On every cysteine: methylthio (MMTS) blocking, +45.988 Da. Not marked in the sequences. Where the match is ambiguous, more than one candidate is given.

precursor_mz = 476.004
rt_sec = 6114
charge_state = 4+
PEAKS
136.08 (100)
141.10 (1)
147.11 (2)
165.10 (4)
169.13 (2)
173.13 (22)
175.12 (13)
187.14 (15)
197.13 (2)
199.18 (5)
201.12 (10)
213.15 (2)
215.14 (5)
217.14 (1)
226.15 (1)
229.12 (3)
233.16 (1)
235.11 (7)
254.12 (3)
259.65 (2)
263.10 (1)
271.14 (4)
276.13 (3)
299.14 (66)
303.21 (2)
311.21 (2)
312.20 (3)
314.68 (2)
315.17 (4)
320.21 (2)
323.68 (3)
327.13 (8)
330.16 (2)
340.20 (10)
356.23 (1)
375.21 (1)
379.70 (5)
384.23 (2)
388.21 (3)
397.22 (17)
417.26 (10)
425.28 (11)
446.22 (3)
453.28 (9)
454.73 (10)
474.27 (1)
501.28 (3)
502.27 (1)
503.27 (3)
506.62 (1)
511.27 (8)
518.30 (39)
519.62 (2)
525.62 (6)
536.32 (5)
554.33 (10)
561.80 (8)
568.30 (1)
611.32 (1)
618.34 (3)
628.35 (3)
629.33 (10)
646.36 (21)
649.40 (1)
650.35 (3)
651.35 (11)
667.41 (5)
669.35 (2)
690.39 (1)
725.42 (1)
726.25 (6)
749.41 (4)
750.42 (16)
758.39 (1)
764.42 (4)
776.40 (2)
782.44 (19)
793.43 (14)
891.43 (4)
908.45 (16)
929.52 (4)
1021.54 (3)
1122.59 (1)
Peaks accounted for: [(136.08, "imm Y"), (299.14, "a2"), (518.30, "y4"), (646.36, "y5"), (782.44, "int(PK[GG]LTLD)"), (397.22, "y6^2"), (908.45, "y7"), (187.14, "int(LT-CO)"), (793.43, "y6"), (175.12, "y1"), (201.12, "int(LD-CO)"), (417.26, "y3"), (629.33, "y5-NH3"), (340.20, "int(PK[GG])"), (454.73, "y7^2"), (554.33, "int(PK[GG]LT)"), (453.28, "int(PK[GG]L)"), (561.80, "y9^2"), (511.27, "y8^2"), (327.13, "b2"), (235.11, "int(DF-CO)"), (525.62, "y12^3"), (215.14, "int(LT)"), (667.41, "int(PK[GG]LTL)"), (315.17, "y5-NH3^2"), (891.43, "y7-NH3"), (276.13, "int(FQ)"), (618.34, "y10^2"), (388.21, "y6-H2O^2"), (312.20, "int(PK[GG]-CO)"), (628.35, "y5-H2O"), (501.28, "y4-NH3"), (229.12, "int(LD)"), (323.68, "y5^2"), (1021.54, "y8"), (303.21, "y2"), (330.16, "int(TLD)"), (197.13, "int(LT-H2O)"), (259.65, "y4^2"), (776.40, "y6-NH3"), (314.68, "y5-H2O^2"), (356.23, "int(K[GG]L)"), (1122.59, "y9"), (263.10, "int(DF)"), (502.27, "y8-H2O^2")]
Assignment: YYPK[GG]LTLDFQTNKR
Confidence in the match: 85%
PTMs: a diglycine remnant of ubiquitin on K4
Molecular formula: C87H133N23O25
Matched intensity: 78%
Bond coverage: 11 of 13
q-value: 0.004
Order taken from the database: P3-K4

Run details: The sample analysed here came from Saccharomyces cerevisiae. Experimental condition: material: whole cell lysate, affinity pulldown eluate; medium: YPD; time: mid-exponential phase. Digestion of the proteins employed trypsin. Measured on Q Exactive.